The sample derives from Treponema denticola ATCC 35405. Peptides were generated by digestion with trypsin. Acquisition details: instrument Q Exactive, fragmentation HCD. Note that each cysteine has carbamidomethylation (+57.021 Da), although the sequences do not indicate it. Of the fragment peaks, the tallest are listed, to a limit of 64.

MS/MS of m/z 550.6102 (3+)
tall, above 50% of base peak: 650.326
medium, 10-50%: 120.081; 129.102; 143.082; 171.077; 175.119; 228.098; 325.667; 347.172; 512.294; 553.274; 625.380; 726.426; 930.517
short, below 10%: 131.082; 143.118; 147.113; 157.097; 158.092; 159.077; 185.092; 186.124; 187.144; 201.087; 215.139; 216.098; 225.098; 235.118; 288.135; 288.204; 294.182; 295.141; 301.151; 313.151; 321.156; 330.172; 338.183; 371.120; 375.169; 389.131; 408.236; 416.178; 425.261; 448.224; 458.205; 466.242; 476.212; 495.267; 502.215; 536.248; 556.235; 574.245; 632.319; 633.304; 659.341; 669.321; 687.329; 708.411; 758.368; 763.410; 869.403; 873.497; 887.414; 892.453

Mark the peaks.
175.119 = y1; 338.183 = y2; 466.242 = y3; 553.274 = y4; 650.326 = y5; 325.667 = y5^2; 763.410 = y6; 892.453 = y7; 186.124 = b2; 301.151 = b3; 416.178 = b4; 574.245 = b6; 687.329 = b7; 758.368 = b8; 887.414 = b9; 158.092 = y1-NH3; 321.156 = y2-NH3; 536.248 = y4-NH3; 632.319 = y5-H2O; 633.304 = y5-NH3; 556.235 = b6-H2O; 669.321 = b7-H2O; 869.403 = b9-H2O; 659.341 = a7; 131.082 = int(TG-CO); 157.097 = int(PS-CO); 159.077 = int(TG); 185.092 = int(PS); 201.087 = int(AE); 216.098 = int(SQ); 295.141 = int(PSQ-H2O); 313.151 = int(PSQ); 389.131 = int(DDTG); 476.212 = int(PSQY)

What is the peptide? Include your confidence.
GKDDTGLAELPSQYR
Confidence: very high
Other possibilities: n/a

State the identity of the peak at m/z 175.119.
m/z 175.119, ion y1, the last residue (R), charge 1+.

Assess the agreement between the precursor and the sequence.
Compared with the calculated m/z (550.6092), the error amounts to +1.9 ppm.